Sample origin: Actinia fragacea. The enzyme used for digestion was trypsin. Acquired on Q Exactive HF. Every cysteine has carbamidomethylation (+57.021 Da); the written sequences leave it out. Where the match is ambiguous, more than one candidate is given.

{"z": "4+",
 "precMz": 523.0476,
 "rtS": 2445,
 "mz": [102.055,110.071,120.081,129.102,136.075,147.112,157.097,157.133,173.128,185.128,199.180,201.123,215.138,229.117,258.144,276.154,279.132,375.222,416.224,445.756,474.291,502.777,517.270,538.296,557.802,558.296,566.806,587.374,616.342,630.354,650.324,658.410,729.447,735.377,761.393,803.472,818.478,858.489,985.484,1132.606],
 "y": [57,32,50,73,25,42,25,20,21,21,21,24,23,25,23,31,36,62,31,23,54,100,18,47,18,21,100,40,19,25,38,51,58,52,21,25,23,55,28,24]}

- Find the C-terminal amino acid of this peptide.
  K, that is, lysine.

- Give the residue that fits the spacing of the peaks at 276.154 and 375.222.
  The gap amounts to 99.068; the matching residue is valine (V) at residue mass 99.068.

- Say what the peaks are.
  {"y(1)+": 147.112, "y(2)+": 276.154, "y(3)+": 375.222, "y(4)+": 474.291, "y(5)+": 587.374, "y(6)+": 658.410, "y(7)+": 729.447, "y(8)+": 858.489, "b(8)++": 445.756, "b(9)++": 502.777, "b(10)++": 538.296, "b(11)+": 1132.606, "b(11)++": 566.806, "b(12)++": 616.342, "y(1)-H2O+": 129.102, "y(2)-H2O+": 258.144, "b(11)-H2O++": 557.802, "b(11)-NH3++": 558.296, "int(GV)": 157.097, "int(IA-CO)": 157.133, "int(IA)": 185.128, "int(VE-CO)": 201.123, "int(TI)": 215.138, "int(VE)": 229.117, "Imm-E": 102.055, "Imm-H": 110.071}

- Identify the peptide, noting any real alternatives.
  1) KPLHTIAENAGVEAALVVEK - confident, 99%

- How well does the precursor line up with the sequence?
  The deviation from the calculated m/z of 523.0468 is +1.6 ppm.

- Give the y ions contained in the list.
  y1, y2, y3, y4, y5, y6, y7 and y8.

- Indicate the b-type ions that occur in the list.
  b8, b9, b10, b11 and b12.

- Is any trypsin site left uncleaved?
  The peptide contains none.